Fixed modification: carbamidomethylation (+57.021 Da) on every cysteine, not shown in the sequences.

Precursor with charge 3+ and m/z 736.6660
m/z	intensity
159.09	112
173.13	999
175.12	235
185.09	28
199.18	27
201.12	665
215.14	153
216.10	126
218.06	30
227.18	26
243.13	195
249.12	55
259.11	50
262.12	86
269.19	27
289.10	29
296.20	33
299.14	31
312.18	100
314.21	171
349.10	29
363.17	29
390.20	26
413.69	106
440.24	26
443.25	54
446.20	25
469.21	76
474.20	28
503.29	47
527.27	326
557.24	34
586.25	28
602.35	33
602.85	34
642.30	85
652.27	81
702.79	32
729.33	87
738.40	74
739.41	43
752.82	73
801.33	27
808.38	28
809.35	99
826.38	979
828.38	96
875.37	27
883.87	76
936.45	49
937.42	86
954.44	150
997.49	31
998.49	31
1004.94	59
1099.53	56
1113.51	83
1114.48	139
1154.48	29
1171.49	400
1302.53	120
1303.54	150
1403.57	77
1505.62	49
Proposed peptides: {"SLLEFNTTMGCQPSDSQHR": "high, 99%"}
Chemical formula: C90H142N28O33S2
Calculated monoisotopic mass: 2206.9736 Da
Precursor mass error: +1.2 ppm
Matched intensity: 82%
Bond coverage: 15 of 18
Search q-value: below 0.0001
From protein: Cation-independent mannose-6-phosphate receptor (Igf2r, Q07113)
Position in protein: 102-120
Precursor neutral mass: 2206.976 Da
Explained peaks:
159.09	112	?
173.13	999	a2
175.12	235	y1
185.09	28	int PS
199.18	27	int LL-CO
201.12	665	b2
215.14	153	int LE-CO
216.10	126	int NT
218.06	30	int GC
227.18	26	int LL
243.13	195	int LE
249.12	55	?
259.11	50	?
262.12	86	int FN
269.19	27	?
289.10	29	int CQ
296.20	33	b3-H2O
299.14	31	?
312.18	100	y2
314.21	171	b3
349.10	29	int MGC
363.17	29	int FNT
390.20	26	int LEF
413.69	106	y7++
440.24	26	y3
443.25	54	b4
446.20	25	?
469.21	76	y8-NH3++
474.20	28	?
503.29	47	int LLEF
527.27	326	y4
557.24	34	?
586.25	28	y10++
602.35	33	?
602.85	34	?
642.30	85	y5
652.27	81	int PSDSQH
702.79	32	?
729.33	87	y6
738.40	74	?
739.41	43	?
752.82	73	y13++
801.33	27	y14-NH3++
808.38	28	?
809.35	99	y7-NH3
826.38	979	y7
828.38	96	?
875.37	27	?
883.87	76	?
936.45	49	?
937.42	86	y8-NH3
954.44	150	y8
997.49	31	?
998.49	31	?
1004.94	59	?
1099.53	56	?
1113.51	83	?
1114.48	139	?
1154.48	29	y10-NH3
1171.49	400	y10
1302.53	120	y11
1303.54	150	y11 M+1
1403.57	77	y12
1505.62	49	?

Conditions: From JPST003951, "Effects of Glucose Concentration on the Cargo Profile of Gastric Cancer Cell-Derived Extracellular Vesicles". Taxon: Mus musculus. Peptides were generated by digestion with trypsin. The instrument in this experiment was Q Exactive.